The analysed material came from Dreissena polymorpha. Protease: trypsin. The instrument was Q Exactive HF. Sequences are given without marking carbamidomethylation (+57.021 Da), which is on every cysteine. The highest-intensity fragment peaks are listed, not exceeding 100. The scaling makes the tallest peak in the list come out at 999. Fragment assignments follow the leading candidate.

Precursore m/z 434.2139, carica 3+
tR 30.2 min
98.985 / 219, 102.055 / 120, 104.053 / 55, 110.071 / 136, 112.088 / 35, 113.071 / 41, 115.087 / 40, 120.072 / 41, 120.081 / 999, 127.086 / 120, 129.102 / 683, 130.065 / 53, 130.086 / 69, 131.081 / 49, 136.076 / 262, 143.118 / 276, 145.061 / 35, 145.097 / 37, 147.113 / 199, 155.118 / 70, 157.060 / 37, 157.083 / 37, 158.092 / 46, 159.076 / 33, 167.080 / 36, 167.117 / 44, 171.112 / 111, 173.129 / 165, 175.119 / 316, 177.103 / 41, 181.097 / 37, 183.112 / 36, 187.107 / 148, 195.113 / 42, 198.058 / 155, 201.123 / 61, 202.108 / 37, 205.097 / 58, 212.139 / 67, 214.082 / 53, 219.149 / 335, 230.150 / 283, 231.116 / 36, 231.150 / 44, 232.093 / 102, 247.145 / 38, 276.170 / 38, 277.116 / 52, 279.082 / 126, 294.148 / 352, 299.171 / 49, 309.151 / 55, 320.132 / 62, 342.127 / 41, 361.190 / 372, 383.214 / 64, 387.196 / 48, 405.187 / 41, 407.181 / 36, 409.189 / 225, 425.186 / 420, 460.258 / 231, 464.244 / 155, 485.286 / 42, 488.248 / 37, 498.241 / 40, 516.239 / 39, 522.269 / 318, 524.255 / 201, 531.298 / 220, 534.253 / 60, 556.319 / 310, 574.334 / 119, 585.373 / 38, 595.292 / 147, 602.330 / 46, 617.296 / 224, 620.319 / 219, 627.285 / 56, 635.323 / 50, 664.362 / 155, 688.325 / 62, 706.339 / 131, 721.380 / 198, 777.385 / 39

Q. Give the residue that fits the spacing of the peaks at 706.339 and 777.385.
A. Observed 71.046, residue mass 71.037, matched to alanine (A).

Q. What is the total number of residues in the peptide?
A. The peptide has 11 residues.

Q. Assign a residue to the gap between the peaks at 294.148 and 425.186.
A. For a gap of 131.038, the match is methionine (M), with residue mass 131.040.

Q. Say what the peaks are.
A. 147.11 y1+ +K | 294.15 y2+ +M(ox) | 425.19 y3+ +M | 524.26 y4+ +V | 595.29 y5+ +A | 276.17 b2+ +KF | 534.25 b4+ +EE | 706.34 b6+ +TA | 777.39 b7+ +A | 129.10 y1-H2O+ | 130.09 y1-NH3+ | 230.15 y2-CH4SO+ | 277.12 y2-NH3+ | 361.19 y3-CH4SO+ | 460.26 y4-CH4SO+ | 531.30 y5-CH4SO+ | 602.33 y6-CH4SO+ | 387.20 b3-H2O+ | 516.24 b4-H2O+ | 617.30 b5-H2O+ | 309.15 b5-H2O++ | 688.33 b6-H2O+ | 102.06 imm E | 104.05 imm M | 120.08 imm F

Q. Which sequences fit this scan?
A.
1) KFEETAAVMM(ox)K 95%